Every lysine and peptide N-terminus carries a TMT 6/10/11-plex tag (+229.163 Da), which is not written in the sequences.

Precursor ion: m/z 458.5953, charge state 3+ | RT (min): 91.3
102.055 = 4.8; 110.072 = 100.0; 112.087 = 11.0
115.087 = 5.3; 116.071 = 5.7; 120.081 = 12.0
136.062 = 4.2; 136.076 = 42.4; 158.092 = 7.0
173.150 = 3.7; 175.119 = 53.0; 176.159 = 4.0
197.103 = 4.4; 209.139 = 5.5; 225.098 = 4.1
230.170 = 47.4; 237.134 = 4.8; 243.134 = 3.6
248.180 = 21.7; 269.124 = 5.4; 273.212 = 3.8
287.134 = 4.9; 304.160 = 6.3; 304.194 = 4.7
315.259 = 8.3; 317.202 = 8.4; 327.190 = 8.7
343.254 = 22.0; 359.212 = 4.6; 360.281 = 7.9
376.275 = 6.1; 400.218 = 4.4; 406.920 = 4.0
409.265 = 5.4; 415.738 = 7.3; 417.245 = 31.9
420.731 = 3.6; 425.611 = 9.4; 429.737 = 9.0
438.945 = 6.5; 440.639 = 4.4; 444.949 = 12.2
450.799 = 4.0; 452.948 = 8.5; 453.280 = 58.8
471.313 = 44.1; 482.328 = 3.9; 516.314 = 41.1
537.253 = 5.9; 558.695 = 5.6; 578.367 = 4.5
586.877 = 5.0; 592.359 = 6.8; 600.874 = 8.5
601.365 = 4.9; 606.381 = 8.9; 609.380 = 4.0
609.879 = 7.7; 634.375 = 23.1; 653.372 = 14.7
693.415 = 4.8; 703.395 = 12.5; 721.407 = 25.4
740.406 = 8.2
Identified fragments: y1 +R 175.119, y2 +E 304.160, y3 +L 417.245, y4 +V 516.314, y5 +H 653.372, y5++ 327.190, y6 +S 740.406, b1 +I 343.254, b2 +Q 471.313, b3 +Y 634.375, b4 +S 721.407, b5++ +H 429.737, y1-NH3 158.092, y2-NH3 287.134, y3-NH3 400.218, b4-H2O 703.395, b5-H2O++ 420.731, a1 315.259, a3 606.381, a4 693.415, int(SH-CO) 197.103, int(HV-CO) 209.139, int(SH) 225.098, int(HV) 237.134, int(LE) 243.134, imm(E) 102.055, imm(H) 110.072, imm(R-NH3) 112.087, imm(Y) 136.076, tag ion 230.170
Likeliest peptide: IQYSHVLER
How sure: confident
Monoisotopic mass: 1372.7666 Da
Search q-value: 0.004
Protein's organism: Homo sapiens
Observed mass: 1372.764 Da
Order taken from the database: none

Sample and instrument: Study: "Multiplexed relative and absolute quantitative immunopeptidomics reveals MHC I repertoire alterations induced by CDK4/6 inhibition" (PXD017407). This sample is of Homo sapiens origin. The protease used was trypsin. Measured on Q Exactive HF (HCD).